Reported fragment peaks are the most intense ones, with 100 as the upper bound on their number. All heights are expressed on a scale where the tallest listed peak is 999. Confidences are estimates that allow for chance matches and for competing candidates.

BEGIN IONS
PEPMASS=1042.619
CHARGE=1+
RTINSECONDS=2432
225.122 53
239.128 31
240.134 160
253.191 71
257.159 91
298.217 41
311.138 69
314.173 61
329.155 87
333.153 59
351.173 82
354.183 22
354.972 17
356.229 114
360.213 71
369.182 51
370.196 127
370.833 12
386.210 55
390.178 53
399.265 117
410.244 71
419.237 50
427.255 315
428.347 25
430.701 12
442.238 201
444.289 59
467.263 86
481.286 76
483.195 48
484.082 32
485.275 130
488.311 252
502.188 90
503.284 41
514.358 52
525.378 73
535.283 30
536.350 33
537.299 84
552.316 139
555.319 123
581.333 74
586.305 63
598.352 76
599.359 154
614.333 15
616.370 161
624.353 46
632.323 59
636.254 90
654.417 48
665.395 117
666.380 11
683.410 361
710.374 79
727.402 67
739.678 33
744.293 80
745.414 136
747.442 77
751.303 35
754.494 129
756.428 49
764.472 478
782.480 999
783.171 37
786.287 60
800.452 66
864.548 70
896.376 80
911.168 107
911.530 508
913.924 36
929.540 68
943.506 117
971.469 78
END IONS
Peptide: ALIEQKVEL, 99%
Molecular formula: C47H83N11O15; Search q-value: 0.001; From protein: RILP-like protein 1 (RILPL1, Q5EBL4); Protein's organism: Homo sapiens
Ions assigned: 257.159 int QK, 298.217 b_3, 356.229 int QKV, 360.213 y_3, 386.210 int EQK, 399.265 a_4, 427.255 b_4, 485.275 int EQKV, 488.311 y_4, 537.299 b_5-H2O, 555.319 b_5, 598.352 y_5-H2O, 616.370 y_5, 665.395 b_6-H2O, 666.380 b_6-NH3, 683.410 b_6, 727.402 y_6-H2O, 745.414 y_6, 754.494 a_7, 764.472 b_7-H2O, 782.480 b_7, 911.530 b_8

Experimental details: The sample originates from Homo sapiens. Sample details: material: pancreatic islets; clinical group: non-diabetic donor; treatment: none (untreated); extract: HLA class I-bound peptides (W6/32 immunoprecipitation). A protease was not used on the sample before the peptides were measured. Instrument for these spectra: timsTOF SCP.